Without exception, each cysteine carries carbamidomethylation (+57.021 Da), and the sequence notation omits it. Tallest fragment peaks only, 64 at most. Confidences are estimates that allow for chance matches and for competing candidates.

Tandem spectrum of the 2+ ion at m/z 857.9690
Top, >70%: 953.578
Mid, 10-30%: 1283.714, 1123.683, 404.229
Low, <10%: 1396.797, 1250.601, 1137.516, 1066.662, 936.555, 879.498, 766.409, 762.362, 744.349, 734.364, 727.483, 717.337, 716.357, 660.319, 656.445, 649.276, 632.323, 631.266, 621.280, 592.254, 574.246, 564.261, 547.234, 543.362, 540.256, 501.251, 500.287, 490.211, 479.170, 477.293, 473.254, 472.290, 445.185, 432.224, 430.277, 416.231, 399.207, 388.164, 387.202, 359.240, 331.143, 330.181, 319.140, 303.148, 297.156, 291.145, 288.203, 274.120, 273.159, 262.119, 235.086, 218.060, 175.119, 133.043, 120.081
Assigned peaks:
ion	m/z
y1	175.119
y2	288.203
y3	359.240
y4	430.277
y5	543.362
y6	656.445
y7	727.483
y9	953.578
y9++	477.293
y10	1066.662
y11	1123.683
y12	1283.714
y13	1396.797
b3	262.119
b4	319.140
b5	432.224
b6	592.254
b7	649.276
b8	762.362
y9-NH3	936.555
b6-H2O	574.246
b7-H2O	631.266
b8-H2O	744.349
a4	291.145
a5	404.229
a6	564.261
a7	621.280
a8	734.364
internal-CG	218.060
internal-LC	274.120
internal-GLC	331.143
internal-GLCG	388.164
immonium F	120.081
immonium C(cam)	133.043
First choice: GGFGLCGIPEALIAALR
Conf.: 0.99
Mods: only the fixed ones
Explained intensity: 85%
Bonds covered: 13 of 16
Source protein: CoA transferase subunit A (H16_A1331, Q0KC00)
Location: 25-41
Protein's organism: Cupriavidus necator
Precursor neutral mass: 1713.923 Da
Termini: one end was not made by the enzyme

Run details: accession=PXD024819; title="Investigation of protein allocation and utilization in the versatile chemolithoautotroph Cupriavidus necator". Source species: Cupriavidus necator H16. Conditions of this sample: strain: H16 (DSM 428); genome: GCA_000009285.2; material: whole cells; setting: chemostat steady state; medium: minimal medium, ammonium limitation (fructose carbon source); dilution rate: 0.25 per hour. The proteins underwent trypsin digestion. The spectra come from Q Exactive HF, and fragmentation was by HCD.